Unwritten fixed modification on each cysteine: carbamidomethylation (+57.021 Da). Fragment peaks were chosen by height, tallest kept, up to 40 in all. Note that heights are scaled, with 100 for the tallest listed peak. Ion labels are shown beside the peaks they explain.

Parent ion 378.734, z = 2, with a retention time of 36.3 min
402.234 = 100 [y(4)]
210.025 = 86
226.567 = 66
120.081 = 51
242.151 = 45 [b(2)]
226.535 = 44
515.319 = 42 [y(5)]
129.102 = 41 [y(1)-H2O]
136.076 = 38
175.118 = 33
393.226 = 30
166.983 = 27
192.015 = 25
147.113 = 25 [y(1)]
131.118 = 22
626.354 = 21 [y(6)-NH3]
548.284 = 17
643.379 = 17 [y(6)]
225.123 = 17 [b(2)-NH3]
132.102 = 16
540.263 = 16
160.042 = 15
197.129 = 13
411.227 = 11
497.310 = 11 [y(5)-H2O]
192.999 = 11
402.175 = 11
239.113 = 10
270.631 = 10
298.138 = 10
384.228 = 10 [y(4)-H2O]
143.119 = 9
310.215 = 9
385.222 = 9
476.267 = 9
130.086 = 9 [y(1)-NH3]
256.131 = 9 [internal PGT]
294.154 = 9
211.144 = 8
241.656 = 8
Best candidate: IQIPGTK
Posterior probability: 99%
Mods: none
Calculated monoisotopic mass: 755.4541 Da
Intensity explained: 36%
Organism: Fervidobacterium changbaicum
Residues whose order the peaks leave open: P4-T6

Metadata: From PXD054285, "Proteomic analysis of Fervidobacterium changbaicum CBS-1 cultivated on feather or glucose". The sample was sourced from Fervidobacterium changbaicum. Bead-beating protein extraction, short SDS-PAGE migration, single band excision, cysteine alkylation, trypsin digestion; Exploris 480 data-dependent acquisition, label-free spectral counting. Sample conditions: strain: CBS-1; genome: CP026721. enzyme=trypsin. The spectra were recorded on Orbitrap Exploris 480.